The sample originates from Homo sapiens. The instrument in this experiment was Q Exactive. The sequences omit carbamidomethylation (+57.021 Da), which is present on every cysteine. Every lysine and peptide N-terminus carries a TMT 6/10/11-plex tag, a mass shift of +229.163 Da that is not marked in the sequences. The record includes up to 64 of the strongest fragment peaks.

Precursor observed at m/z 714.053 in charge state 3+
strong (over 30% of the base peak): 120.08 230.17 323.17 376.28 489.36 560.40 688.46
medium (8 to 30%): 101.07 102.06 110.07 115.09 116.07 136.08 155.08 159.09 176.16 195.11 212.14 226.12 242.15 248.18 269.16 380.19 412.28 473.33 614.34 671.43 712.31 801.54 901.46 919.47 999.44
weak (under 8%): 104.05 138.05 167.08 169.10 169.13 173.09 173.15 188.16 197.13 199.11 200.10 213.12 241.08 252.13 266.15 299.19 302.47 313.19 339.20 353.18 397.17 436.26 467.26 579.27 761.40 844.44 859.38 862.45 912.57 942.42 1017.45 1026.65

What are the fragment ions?
376.28 y1 +K
489.36 y2 +L
560.40 y3 +A
688.46 y4 +Q
801.54 y5 +L
1026.65 y7 +PQ
397.17 b1 +S(ph)
712.31 b4 +LSD
859.38 b5 +F
1017.45 b7 +TG
671.43 y4-NH3
912.57 y6-NH3
412.28 b2-H3PO4
579.27 b3-H2O
614.34 b4-H3PO4
761.40 b5-H3PO4
862.45 b6-H3PO4
942.42 b6-H2O
919.47 b7-H3PO4
999.44 b7-H2O
155.08 internal GP
195.11 internal PP
200.10 internal QA
226.12 internal PQ
242.15 internal QL
252.13 internal GPP
313.19 internal LQA
323.17 internal PPQ
339.20 internal PQL
353.18 internal TGPP
380.19 internal GPPQ
436.26 internal PPQL
467.26 internal PQLQ
101.07 imm Q
120.08 imm F
230.17 intact tag

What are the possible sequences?
S(ph)LSDFTGPPQLQALK 0.90; or SLS(ph)DFTGPPQLQALK 0.05
Positional isomers that this scan does not fully resolve.

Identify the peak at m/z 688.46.
m/z 688.46 is y4: the last 4 residues (QALK), charge 1+.